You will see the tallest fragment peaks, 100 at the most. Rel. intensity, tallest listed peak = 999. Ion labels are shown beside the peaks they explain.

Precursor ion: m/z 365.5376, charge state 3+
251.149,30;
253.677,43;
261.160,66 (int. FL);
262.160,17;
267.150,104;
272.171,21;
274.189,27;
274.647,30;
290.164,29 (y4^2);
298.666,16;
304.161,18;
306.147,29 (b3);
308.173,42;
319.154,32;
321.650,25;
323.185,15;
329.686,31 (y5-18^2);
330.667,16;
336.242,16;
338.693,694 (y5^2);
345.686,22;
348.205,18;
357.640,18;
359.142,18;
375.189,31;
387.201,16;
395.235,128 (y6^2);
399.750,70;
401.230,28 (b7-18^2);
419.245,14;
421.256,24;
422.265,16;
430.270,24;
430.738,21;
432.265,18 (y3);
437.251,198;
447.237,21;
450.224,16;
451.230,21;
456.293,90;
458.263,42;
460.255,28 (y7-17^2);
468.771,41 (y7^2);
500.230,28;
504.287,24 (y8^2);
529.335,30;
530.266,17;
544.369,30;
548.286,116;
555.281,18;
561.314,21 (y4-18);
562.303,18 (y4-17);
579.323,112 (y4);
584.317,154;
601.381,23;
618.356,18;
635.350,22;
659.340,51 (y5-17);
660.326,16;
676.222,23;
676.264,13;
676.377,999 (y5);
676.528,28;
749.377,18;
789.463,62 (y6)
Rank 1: SAFLPFREK (0.99)
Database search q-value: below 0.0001
Protein match: adenosine deaminase (add, Q1DC52)
Protein's organism: Myxococcus xanthus
Observed mass: 1093.591 Da

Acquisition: Biological source: Myxococcus xanthus DK 1622. Enzymatic digestion was performed using trypsin. Precursors were fragmented using HCD; instrument: Orbitrap Exploris 480.